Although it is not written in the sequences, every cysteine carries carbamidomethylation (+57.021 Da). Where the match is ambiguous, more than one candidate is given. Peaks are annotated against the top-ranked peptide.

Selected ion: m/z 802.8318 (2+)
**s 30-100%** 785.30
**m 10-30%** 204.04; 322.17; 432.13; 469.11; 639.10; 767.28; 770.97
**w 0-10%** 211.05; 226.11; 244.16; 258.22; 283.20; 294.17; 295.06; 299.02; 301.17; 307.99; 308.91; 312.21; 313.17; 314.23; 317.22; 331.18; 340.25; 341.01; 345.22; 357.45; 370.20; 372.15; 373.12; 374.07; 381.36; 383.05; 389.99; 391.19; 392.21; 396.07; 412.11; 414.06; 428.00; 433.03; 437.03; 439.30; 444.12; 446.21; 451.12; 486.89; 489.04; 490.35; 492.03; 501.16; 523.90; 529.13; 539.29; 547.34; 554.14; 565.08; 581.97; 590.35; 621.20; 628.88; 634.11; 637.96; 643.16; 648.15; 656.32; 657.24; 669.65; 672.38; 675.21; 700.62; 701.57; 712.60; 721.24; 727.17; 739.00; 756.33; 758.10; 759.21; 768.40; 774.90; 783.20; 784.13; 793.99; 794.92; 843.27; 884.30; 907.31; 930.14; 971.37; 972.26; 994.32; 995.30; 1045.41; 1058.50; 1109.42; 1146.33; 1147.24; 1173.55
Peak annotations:
| m/z | ion |
|---|---|
| 313.17 | b3-H2O |
| 322.17 | y2 |
| 331.18 | b3 |
| 432.13 | b4 |
| 433.03 | b4 isotope |
| 547.34 | b5 |
| 721.24 | b7 |
| 783.20 | y6 |
| 884.30 | y7 |
| 971.37 | y8 |
| 972.26 | y8 isotope |
| 1058.50 | y9 |
| 1173.55 | y10 |
Ranked matches: {"SDKTDSSTAM[+15.9949]QDM[+15.9949]R": "very high"}
Mods: oxidation on M10 and oxidation on M13; Explained intensity: 14%; Bonds covered: 7 of 13; Organism: Bacillus subtilis

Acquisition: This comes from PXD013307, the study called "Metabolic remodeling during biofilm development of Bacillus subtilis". Organism(s): Bacillus subtilis subsp. subtilis NCIB 3610 = ATCC 6051 = DSM 10. Sample details: strain: NCIB 3610; material: pellicle biofilm cells; time: 32 h. Protein cleavage by trypsin. Fragmentation was carried out by HCD. MS2 resolution: low (0.5 m/z tolerance).